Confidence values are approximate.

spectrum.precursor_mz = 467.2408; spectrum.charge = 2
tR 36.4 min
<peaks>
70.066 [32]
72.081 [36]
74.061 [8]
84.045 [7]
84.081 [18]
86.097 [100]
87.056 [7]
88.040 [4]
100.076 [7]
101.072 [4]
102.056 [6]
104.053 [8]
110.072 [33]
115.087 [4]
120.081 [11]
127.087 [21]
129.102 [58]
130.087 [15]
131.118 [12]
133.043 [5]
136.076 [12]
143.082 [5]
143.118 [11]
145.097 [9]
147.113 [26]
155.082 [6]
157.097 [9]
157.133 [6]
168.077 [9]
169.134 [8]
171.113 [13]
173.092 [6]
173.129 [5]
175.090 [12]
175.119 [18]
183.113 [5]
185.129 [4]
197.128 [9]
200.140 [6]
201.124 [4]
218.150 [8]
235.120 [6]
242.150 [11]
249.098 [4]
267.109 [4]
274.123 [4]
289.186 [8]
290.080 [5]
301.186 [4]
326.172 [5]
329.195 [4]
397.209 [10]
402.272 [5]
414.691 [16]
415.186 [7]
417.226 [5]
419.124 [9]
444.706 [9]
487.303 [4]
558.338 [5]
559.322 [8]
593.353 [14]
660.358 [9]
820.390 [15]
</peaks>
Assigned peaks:
  86.097 imm(L/I)
  129.102 y1-H2O
  147.113 y1
  84.081 imm(K-NH3)
  130.087 y1-NH3
  820.390 y7
  660.358 y6
  419.124 internal-C(cam)EE
  218.150 y2
  289.186 y3
  84.045 imm(E-H2O)
  102.056 imm(E)
  200.140 y2-H2O
  402.272 y4
  133.043 imm(C(cam))
  201.124 y2-NH3
  274.123 b2
ID: IC(cam)EELAAK
Confidence: 99%
Mods: carbamidomethylation on C2; Formula: C39H68N10O14S; Monoisotopic mass: 932.4637 Da; Share of listed intensity explained: 40%; Bond coverage: 6 of 7; Source protein: Sphingosine-1-phosphate lyase (spl-1, Q9Y194); Protein's organism: Caenorhabditis elegans; Neutral mass: 932.467 Da

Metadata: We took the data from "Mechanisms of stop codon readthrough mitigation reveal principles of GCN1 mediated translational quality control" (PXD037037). Species listed for the study: Caenorhabditis elegans and Homo sapiens. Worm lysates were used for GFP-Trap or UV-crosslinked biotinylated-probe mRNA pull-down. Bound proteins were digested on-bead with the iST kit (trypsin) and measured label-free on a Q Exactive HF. Protein cleavage by trypsin. Acquisition details: instrument Q Exactive HF, fragmentation HCD.